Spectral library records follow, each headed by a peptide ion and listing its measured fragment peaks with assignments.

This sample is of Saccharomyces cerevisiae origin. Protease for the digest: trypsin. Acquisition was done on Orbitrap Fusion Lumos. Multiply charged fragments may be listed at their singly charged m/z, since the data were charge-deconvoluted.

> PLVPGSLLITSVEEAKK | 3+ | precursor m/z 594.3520
891.480; 100 (y8) / 1471.840; 76 (y14) / 1004.564; 56 (y9) / 211.145; 56 (b2) /
664.404; 38 (b7) / 790.432; 37 (y7) / 777.489; 34 (b8) / 183.150; 34 (a2) /
468.283; 25 (PGSLL internal) / 1117.648; 23 (y10) / 1570.908; 22 (y15) / 310.213; 18 (b3) /
355.199; 16 (PGSL internal) / 703.400; 14 (y6) / 604.331; 13 (y5) / 551.320; 12 (b6) /
646.394; 12 (b7-H2O) / 1374.785; 10 (y13) / 581.367; 10 (PGSLLI internal) / 242.114; 9 (PGS internal) /
327.204; 9 / 1453.831; 9 (y14-H2O) / 337.188; 9 / 440.288; 8 /
475.289; 8 (y4) / 346.245; 7 (y3) / 275.209; 7 (y2) / 533.309; 6 (b6-H2O) /
636.409; 6 (a7) / 749.494; 5 (a8) / 450.272; 5 / 873.470; 4 (y8-H2O) /
682.414; 4 / 1230.734; 4 (y11) / 200.140; 4 (AK internal) / 678.420; 4 /
890.574; 4 (b9) / 759.478; 3 (b8-H2O) / 224.103; 3 (PGS-H2O internal) / 986.554; 3 (y9-H2O) /
567.352; 3 / 1317.766; 3 (y12) / 199.181; 3 (LL-CO internal) / 599.269; 2 /
330.131; 2 (EEA internal) / 565.336; 2 / 772.419; 2 (y7-H2O) / 553.373; 2 /
617.279; 2 / 215.139; 2 (IT internal) / 563.357; 2 / 1099.637; 2 (y10-H2O) /
763.388; 2 / 332.706; 2 / 457.278; 2 (y4-H2O) / 227.176; 2 (LL internal) /
1782.053; 2 / 309.193; 2 / 1197.639; 2 / 546.240; 2 /
586.321; 2 (y5-H2O) / 991.622; 2 (b10) / 547.326; 2 / 189.087; 2 (TS internal)
Probability correct: 0.99

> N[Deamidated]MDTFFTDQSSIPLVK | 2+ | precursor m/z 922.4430
456.319; 100 (y4) / 1234.670; 47 (y11) / 1087.601; 29 (y10) / 463.149; 17 (b4) /
362.102; 15 (b3) / 1381.739; 14 (y12) / 986.554; 14 (y9) / 445.139; 13 (b4-H2O) /
246.181; 12 (y2) / 211.144; 11 (IP internal) / 219.080; 11 (a2) / 310.212; 11 (PLV internal) /
743.467; 10 (y7) / 217.082; 10 (DT internal) / 592.207; 10 (b5-H2O) / 247.075; 9 (b2) /
183.149; 9 (IP-CO internal) / 1117.672; 8 / 871.526; 7 (y8) / 201.069; 7 /
610.220; 6 (b5) / 605.326; 6 / 346.141; 6 (DTF-H2O internal) / 831.495; 6 /
1367.695; 6 / 216.098; 6 (QS internal) / 854.498; 6 (y8-NH3) / 364.151; 6 (DTF internal) /
656.434; 5 (y6) / 1216.659; 5 (y11-H2O) / 249.123; 5 (TF internal) / 197.129; 5 /
757.283; 5 (b6) / 614.278; 5 / 1482.785; 4 (y13) / 244.093; 4 (DQ internal) /
534.288; 4 / 227.103; 4 / 199.180; 4 / 201.124; 4 (SI internal) /
582.222; 4 (a5) / 1220.580; 4 / 494.311; 3 / 227.176; 3 /
1597.803; 3 (y14) / 569.404; 3 (y5) / 511.218; 3 (DTFF internal) / 564.216; 3 /
557.295; 3 / 229.118; 3 / 648.268; 3 / 596.265; 3 /
719.414; 3 / 514.253; 3 / 840.321; 3 (b7-H2O) / 228.170; 3 (y2-H2O) /
800.410; 3 / 663.344; 3 / 483.185; 3 / 330.111; 3 /
1069.585; 3 (y10-H2O) / 579.240; 3 / 483.221; 3 / 215.139; 3
Probability correct: 0.99

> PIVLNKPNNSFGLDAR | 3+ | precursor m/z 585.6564
1090.529; 100 (y10) / 183.150; 42 (a2) / 1544.822; 39 (y14) / 246.157; 29 (y2) /
688.389; 25 / 211.145; 21 (b2) / 1445.753; 18 (y13) / 796.396; 17 /
888.505; 15 / 1218.625; 15 (y11) / 1332.668; 15 (y12) / 936.455; 14 /
559.346; 12 / 1657.906; 11 (y15) / 801.474; 11 / 867.434; 10 /
954.465; 10 / 531.290; 9 (y5) / 678.359; 9 (y6) / 226.119; 9 /
243.146; 8 (NK internal) / 446.262; 8 / 310.213; 8 (b3) / 765.392; 8 (y7) /
333.178; 8 / 204.135; 7 / 1073.505; 6 (y10-NH3) / 315.167; 6 /
185.165; 6 (IV-CO internal) / 213.160; 6 (IV internal) / 1299.670; 6 / 993.477; 6 (y9) /
338.183; 5 / 879.434; 5 (y8) / 437.252; 5 / 1527.797; 5 (y14-NH3) /
1754.960; 4 (prec) / 670.379; 4 / 243.134; 4 / 327.203; 4 (VLN internal) /
1200.603; 3 / 1315.644; 3 (y12-NH3) / 839.440; 3 / 739.375; 3 /
1196.593; 3 / 339.203; 3 / 228.135; 3 (LN internal) / 201.124; 3 /
209.092; 3 / 845.381; 3 / 361.185; 3 (y3) / 330.167; 2 /
768.402; 2 / 1428.729; 2 (y13-NH3) / 1021.546; 2 / 215.140; 2 /
1640.880; 2 (y15-NH3) / 778.389; 2 / 607.322; 2 / 1087.522; 2 /
973.477; 2 / 1456.722; 2 / 443.251; 2 / 356.221; 2
Probability correct: 0.99